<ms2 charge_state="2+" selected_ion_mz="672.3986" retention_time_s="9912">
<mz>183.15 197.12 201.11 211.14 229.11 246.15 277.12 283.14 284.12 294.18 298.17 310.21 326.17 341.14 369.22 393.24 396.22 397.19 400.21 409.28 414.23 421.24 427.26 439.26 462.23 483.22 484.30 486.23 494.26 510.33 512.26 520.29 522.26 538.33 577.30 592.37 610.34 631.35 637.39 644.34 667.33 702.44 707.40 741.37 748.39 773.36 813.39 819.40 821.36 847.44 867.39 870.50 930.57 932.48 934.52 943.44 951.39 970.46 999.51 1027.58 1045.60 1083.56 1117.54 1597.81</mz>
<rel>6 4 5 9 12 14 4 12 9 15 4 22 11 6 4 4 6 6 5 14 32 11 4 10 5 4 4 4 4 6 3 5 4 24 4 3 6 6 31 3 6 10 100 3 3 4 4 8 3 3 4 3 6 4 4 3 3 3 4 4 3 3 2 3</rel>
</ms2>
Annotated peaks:
m/z 246.15: y2 +NL
m/z 414.23: y4 +PA
m/z 707.40: y7 +PPV
m/z 326.17: b3 +VEP
m/z 439.26: b4 +I
m/z 538.33: b5 +V
m/z 637.39: b6 +V
m/z 930.57: b9 +PPV
m/z 421.24: b4-H2O
m/z 298.17: a3
m/z 283.14: int. PAN
m/z 310.21: int. PIV
m/z 409.28: int. PIVV
Putative peptide: VEPIVVPPVPANL (99%)
Mods: none
Chemical formula: C64H106N14O17
Calculated monoisotopic mass: 1342.7860 Da
Precursor error: -2.5 ppm
Backbone bonds with an ion: 6 of 12
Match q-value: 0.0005

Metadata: Sample conditions: organism: marine sediment microbial community; material: marine sediment proteome. The proteins had been digested by trypsin. MS used: TripleTOF 5600.